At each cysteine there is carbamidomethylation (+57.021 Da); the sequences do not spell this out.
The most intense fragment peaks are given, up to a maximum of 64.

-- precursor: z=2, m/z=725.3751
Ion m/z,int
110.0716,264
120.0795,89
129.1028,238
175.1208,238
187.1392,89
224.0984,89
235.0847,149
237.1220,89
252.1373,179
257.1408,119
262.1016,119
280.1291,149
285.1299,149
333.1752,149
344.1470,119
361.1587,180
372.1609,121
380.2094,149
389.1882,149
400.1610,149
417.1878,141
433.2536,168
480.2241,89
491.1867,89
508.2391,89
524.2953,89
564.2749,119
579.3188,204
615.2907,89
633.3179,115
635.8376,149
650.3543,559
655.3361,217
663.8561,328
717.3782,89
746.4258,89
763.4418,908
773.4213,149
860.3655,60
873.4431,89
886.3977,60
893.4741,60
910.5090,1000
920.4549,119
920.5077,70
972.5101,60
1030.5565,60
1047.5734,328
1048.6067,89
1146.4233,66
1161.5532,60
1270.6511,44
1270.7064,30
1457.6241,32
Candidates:
1) [+42.0106]-M[+15.9949]VNHFIAEFKR, probability 0.90
Precursor mass error: +8.4 ppm
Matched intensity: 47%
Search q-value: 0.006
Precursor neutral mass: 1448.736 Da
Residues the ladder does not order: M1-N3, E8-K10
Fragment ions: y1 = 175.12; y4 = 579.32; y5 = 650.35; y6 = 763.44; y7 = 910.51; y8 = 1047.57; y8 2+ = 524.30; b5 2+ = 344.15; y3-NH3 = 433.25; y6-NH3 = 746.43; y7-NH3 = 893.47; y8-NH3 = 1030.56; immonium H = 110.07; immonium F = 120.08

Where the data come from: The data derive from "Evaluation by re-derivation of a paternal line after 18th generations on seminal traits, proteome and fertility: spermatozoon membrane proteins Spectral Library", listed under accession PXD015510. The sample is from Oryctolagus cuniculus cuniculus. Cleavage enzyme: trypsin. MS/MS acquired on TripleTOF 5600.